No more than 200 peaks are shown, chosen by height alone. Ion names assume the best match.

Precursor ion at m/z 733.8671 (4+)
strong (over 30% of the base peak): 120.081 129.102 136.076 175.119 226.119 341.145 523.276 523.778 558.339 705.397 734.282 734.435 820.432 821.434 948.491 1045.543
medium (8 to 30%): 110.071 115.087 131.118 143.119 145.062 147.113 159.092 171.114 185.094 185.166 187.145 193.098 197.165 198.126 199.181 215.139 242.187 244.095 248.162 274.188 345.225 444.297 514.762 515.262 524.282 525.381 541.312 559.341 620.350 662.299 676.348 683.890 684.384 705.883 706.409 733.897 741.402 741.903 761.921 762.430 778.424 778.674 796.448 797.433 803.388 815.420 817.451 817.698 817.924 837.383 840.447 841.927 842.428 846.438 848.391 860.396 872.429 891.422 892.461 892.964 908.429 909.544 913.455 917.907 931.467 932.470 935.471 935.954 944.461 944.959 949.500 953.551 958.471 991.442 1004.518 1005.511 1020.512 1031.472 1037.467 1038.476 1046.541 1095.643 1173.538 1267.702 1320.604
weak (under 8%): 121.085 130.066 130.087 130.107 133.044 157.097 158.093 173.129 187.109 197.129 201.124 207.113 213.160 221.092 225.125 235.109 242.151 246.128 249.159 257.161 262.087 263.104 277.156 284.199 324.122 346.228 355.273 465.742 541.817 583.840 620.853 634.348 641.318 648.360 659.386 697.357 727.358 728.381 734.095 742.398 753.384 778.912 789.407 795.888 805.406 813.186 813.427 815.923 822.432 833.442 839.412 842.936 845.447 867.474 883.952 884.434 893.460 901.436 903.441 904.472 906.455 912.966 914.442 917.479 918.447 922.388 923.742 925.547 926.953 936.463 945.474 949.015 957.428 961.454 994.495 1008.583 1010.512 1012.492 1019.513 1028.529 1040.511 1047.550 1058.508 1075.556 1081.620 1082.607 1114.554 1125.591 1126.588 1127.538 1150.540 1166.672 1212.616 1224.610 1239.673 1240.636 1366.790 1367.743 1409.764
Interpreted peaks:
imm(H): 110.07
imm(F): 120.08
imm(F) isotope: 121.09
internal-IG-CO: 143.12
internal-SG: 145.06
internal-SP-CO: 157.10
y1-NH3: 158.09
imm(W): 159.09
internal-IG: 171.11
y1: 175.12
internal-SP: 185.09
internal-PQ-CO: 198.13
internal-FS-CO: 207.11
internal-PQ: 226.12
internal-FS: 235.11
b2: 242.19
internal-QD: 244.10
y2-NH3: 257.16
internal-DF: 263.10
y2: 274.19
internal-IIG: 284.20
internal-PQD: 341.15
y3: 345.23
y3 isotope: 346.23
b3: 355.27
y4: 444.30
y8-H2O^2: 465.74
y9-NH3^2: 514.76
y9-NH3^2 isotope: 515.26
y9^2: 523.28
y9^2 isotope: 523.78
y9^2 2nd isotope: 524.28
b5: 525.38
b10^2: 541.31
b10^2 isotope: 541.82
y5: 558.34
y5 isotope: 559.34
b11^2: 634.35
b12^2: 683.89
y6: 705.40
b13^2: 741.40
b13^2 isotope: 741.90
b13^2 2nd isotope: 742.40
y7: 820.43
y7 isotope: 821.43
y7 2nd isotope: 822.43
b15^2: 872.43
y16-NH3^2: 917.91
y8-NH3: 931.47
y8-NH3 isotope: 932.47
y25^3: 935.47
b17-NH3^2: 935.95
b17-NH3^2 isotope: 936.46
b17^2: 944.46
b17^2 isotope: 944.96
y8: 948.49
y8 isotope: 949.50
b9: 953.55
y9-NH3: 1028.53
y9: 1045.54
y9 isotope: 1046.54
y9 2nd isotope: 1047.55
b10: 1081.62
y10-H2O: 1114.55
b11: 1267.70
b12: 1366.79
Putative IDs: {"KIIGIFSGHQWVDM(ox)N(deam)GSPQDFNVAVR": 0.98}
Chemical formula: C131H198N36O39S
Monoisotopic mass: 2931.4338 Da
Precursor mass error: +1.9 ppm
Matched intensity: 43%
Cleavages seen: 19 of 25

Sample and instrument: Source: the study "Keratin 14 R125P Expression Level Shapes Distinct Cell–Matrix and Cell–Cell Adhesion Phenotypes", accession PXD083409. The sample is from Homo sapiens. Enzyme: trypsin. Acquisition was done on Q Exactive HF.